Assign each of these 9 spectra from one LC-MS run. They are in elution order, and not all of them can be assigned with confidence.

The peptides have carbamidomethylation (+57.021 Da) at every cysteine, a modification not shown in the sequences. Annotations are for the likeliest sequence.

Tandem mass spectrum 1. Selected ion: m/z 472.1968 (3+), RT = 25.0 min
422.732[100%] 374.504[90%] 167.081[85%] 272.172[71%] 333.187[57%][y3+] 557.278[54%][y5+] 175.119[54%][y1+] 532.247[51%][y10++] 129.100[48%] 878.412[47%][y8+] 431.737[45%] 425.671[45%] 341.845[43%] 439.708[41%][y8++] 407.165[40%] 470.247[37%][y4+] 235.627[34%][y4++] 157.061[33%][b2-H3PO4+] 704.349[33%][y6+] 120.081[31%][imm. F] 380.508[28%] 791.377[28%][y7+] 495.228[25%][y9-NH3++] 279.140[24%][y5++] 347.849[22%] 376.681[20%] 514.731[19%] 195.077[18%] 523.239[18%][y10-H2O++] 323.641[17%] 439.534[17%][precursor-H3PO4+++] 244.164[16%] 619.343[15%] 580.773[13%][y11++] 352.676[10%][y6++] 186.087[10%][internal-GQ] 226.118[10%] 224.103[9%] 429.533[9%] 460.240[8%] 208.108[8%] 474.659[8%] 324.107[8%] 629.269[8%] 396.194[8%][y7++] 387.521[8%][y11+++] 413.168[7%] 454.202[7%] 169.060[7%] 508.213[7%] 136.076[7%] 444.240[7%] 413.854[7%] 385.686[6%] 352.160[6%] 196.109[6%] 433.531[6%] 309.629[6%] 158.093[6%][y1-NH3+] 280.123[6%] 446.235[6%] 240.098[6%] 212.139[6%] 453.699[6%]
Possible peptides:
  SS[Phospho]PGQSSFSHGTR (favoured)
  S[Phospho]SPGQSSFSHGTR (outside chance)

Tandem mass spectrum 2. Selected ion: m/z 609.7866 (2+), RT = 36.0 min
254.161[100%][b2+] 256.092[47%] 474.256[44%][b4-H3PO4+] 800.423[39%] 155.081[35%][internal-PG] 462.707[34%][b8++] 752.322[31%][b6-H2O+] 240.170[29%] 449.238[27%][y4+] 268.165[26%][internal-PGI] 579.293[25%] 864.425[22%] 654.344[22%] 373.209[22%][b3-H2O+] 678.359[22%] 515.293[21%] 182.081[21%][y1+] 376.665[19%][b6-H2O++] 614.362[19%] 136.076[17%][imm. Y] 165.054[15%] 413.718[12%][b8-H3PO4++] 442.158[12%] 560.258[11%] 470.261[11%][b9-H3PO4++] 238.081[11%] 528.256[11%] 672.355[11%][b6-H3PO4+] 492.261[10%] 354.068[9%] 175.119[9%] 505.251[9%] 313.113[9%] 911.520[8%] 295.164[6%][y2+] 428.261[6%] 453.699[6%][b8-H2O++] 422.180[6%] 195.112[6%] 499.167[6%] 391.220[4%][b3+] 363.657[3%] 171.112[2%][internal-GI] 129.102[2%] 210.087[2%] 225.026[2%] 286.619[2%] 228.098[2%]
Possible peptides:
  RPHT[Phospho]PTPGIY (probable)
  RPHTPT[Phospho]PGIY (outside chance)
Mods: phosphorylation on T4; Formula: C52H80N15O17P; Share of listed intensity explained: 52%

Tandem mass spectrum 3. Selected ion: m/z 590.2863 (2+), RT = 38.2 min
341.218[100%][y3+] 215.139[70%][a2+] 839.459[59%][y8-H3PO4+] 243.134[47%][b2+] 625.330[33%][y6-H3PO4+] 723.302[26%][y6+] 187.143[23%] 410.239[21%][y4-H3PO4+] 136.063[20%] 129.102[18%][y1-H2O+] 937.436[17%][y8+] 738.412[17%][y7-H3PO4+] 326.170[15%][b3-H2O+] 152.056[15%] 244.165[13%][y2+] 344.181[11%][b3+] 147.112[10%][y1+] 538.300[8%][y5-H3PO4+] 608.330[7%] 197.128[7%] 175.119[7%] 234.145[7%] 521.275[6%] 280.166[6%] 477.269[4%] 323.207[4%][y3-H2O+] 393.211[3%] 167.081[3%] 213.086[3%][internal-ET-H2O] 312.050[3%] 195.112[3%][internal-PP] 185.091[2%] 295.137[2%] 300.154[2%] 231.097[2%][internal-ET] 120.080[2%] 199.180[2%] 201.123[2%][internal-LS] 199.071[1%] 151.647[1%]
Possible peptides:
  LETLSQS[Phospho]PPK (secure)
Mods: phosphorylation on S7; Formula: C48H83N12O20P; Share of listed intensity explained: 79%

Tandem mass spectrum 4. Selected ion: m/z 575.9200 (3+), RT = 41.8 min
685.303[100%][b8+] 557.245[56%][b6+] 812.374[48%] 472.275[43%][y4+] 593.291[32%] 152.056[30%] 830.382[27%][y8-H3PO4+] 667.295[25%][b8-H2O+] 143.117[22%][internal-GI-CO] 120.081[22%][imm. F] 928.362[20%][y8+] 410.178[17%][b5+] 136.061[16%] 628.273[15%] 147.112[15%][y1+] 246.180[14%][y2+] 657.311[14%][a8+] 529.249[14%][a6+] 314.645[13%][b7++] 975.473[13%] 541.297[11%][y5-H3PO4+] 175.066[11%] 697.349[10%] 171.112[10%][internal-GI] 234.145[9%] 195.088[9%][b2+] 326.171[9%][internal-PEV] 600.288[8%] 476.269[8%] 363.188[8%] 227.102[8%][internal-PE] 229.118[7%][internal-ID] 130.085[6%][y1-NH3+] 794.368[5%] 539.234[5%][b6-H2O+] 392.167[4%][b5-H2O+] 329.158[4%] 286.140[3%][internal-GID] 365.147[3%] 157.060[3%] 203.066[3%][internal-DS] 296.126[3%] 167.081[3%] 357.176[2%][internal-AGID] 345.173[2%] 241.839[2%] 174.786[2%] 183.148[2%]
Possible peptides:
  HGGTGFAGIDSSS[Phospho]PEVK (favoured)
  HGGTGFAGIDS[Phospho]SSPEVK (outside chance)
  HGGTGFAGIDSS[Phospho]SPEVK (outside chance)

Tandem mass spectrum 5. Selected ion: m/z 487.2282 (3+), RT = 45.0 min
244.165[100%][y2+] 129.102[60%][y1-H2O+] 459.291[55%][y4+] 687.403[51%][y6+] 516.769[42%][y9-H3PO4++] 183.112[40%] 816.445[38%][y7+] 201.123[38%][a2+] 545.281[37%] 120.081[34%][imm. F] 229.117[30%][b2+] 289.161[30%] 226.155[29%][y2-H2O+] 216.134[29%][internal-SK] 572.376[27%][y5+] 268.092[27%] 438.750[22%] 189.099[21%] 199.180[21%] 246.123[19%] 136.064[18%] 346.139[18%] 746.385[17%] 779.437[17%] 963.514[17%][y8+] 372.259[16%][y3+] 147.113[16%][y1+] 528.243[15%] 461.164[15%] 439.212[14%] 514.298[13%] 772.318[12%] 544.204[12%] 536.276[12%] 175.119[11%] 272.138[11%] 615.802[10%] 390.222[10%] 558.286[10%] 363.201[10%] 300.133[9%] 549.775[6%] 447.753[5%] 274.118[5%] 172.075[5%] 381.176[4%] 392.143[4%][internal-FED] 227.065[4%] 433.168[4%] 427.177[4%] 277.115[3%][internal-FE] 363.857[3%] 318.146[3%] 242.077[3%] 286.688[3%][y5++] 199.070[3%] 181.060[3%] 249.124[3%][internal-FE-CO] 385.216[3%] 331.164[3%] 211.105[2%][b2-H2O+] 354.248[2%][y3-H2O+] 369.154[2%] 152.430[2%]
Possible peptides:
  LDTS[Phospho]FEDLSKPK (probable)
  LDT[Phospho]SFEDLSKPK (outside chance)
Mods: phosphorylation on S4; Formula: C61H99N14O25P; Share of listed intensity explained: 54%

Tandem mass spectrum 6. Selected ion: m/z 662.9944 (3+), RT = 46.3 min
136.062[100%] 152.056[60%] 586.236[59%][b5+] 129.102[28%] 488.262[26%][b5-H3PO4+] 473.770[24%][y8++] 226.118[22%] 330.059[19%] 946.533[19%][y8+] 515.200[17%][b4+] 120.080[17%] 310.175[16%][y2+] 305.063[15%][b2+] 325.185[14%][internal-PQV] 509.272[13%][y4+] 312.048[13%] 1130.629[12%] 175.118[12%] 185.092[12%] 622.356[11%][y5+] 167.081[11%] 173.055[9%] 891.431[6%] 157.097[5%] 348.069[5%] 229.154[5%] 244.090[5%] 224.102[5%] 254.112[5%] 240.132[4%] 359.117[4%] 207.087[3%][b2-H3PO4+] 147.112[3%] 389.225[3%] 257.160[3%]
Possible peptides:
  HS[Phospho]PIAPSSPSPQVLAQKY (probable)
Mods: phosphorylation on S2; Formula: C86H136N23O29P; Share of listed intensity explained: 37%; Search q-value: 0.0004

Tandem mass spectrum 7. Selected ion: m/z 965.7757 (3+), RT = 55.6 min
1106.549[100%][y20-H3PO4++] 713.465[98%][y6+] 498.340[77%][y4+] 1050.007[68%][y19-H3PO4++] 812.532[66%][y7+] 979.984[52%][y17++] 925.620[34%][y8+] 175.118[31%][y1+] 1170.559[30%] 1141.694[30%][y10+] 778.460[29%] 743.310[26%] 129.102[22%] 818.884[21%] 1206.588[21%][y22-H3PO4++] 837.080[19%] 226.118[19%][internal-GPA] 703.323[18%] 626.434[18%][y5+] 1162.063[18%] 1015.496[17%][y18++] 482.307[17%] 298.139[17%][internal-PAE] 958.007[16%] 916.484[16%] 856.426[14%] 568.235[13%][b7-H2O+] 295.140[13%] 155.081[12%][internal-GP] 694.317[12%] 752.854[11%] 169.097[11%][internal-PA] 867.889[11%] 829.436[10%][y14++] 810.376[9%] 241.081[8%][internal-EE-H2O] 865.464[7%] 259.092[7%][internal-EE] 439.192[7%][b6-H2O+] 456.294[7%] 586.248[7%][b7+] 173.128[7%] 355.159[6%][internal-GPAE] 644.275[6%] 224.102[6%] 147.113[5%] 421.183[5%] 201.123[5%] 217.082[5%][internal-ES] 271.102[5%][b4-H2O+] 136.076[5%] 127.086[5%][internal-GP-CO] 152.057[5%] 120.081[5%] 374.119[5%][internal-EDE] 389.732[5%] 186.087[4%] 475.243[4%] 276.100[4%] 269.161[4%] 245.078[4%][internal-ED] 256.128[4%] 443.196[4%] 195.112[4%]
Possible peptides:
  SGSGPAELS[Phospho]AGEDEEEESELVSKPLLR (secure)
Mods: phosphorylation on S9; Formula: C117H192N31O52P; Share of listed intensity explained: 65%; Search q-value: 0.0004

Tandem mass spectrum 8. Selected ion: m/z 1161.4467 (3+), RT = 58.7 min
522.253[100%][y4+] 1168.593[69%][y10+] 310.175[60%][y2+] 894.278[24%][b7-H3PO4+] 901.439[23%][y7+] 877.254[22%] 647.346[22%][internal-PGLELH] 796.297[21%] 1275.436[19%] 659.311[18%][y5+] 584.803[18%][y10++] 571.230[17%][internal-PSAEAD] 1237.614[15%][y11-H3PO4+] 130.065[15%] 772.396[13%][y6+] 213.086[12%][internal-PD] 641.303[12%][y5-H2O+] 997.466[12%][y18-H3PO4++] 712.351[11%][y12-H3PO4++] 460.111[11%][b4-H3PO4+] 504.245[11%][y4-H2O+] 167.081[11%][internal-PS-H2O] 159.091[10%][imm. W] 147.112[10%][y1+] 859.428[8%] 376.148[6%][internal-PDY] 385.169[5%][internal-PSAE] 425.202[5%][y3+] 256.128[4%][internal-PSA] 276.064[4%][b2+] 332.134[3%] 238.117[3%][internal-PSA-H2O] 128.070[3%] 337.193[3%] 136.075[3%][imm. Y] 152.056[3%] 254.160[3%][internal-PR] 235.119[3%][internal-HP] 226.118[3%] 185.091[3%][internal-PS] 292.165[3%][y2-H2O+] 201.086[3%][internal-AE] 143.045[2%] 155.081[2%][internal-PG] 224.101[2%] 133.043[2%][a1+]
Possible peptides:
  CDDS[Phospho]PRT[Phospho]PSNTPSAEADWS[Phospho]PGLELHPDYK (uncertain)
  CDDS[Phospho]PRTPSNT[Phospho]PSAEADWS[Phospho]PGLELHPDYK (outside chance)
  CDDS[Phospho]PRTPS[Phospho]NTPSAEADWS[Phospho]PGLELHPDYK (outside chance)

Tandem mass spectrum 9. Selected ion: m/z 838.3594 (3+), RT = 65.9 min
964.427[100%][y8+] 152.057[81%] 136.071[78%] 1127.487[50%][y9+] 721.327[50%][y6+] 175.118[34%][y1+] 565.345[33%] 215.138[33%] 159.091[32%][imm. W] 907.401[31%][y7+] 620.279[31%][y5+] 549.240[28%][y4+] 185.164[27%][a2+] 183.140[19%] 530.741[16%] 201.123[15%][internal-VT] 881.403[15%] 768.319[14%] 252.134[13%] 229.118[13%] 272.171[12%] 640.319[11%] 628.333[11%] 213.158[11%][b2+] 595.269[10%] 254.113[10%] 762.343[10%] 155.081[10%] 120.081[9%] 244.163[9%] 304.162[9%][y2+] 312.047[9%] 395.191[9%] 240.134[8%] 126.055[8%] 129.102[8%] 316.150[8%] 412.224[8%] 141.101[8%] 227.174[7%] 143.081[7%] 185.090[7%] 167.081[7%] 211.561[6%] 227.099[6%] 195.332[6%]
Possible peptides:
  LVSS[Phospho]PCCIVTSTYGWTANMER at M+1 (uncertain)
  LVS[Phospho]SPCCIVTSTYGWTANMER at M+1 (outside chance)
  LVSSPCCIVT[Phospho]STYGWTANMER at M+1 (outside chance)
  LVSSPCCIVTS[Phospho]TYGWTANMER at M+1 (outside chance)

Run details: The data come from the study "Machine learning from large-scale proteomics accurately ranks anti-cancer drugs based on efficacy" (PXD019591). organism=Homo sapiens. Recorded for this sample: material: cancer cell line. The proteins were cleaved with trypsin. Instrument = Q Exactive Plus.